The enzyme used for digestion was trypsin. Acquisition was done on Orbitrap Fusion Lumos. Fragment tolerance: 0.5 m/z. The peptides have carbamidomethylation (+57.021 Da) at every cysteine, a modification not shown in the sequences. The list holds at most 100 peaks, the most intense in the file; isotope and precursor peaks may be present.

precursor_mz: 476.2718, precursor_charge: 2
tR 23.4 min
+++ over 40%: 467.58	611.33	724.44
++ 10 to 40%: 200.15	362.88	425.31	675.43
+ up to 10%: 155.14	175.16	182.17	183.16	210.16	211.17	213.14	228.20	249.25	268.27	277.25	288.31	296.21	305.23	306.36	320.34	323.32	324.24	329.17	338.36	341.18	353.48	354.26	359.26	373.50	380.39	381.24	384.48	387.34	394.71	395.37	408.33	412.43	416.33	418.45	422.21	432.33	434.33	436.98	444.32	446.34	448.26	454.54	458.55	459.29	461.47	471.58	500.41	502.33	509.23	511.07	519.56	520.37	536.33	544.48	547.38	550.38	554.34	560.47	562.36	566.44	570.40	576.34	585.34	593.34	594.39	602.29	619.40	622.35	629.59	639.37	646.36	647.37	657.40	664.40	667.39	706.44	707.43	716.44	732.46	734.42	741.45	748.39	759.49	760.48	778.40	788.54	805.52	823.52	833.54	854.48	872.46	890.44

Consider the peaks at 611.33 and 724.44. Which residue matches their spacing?
Spacing 113.11 -> leucine or isoleucine (L/I), residue mass 113.08.

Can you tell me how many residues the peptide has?
Residue count: 8.

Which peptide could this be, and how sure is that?
#1 QVLGEHIR - high, 99%

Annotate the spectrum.
175.16 [y1+] | 200.15 [a2+] | 210.16 [b2-H2O+] | 228.20 [b2+] | 288.31 [y2+] | 306.36 [y5++] | 323.32 [b3-H2O+] | 324.24 [b3-NH3+] | 362.88 [y6++] | 381.24 [b4-NH3+] | 412.43 [y7++] | 425.31 [y3+] | 467.58 [prec-H2O++] | 554.34 [y4+] | 594.39 [y5-NH3+] | 611.33 [y5+] | 647.37 [b6-NH3+] | 707.43 [y6-NH3+] | 724.44 [y6+] | 823.52 [y7+]

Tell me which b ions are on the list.
b2.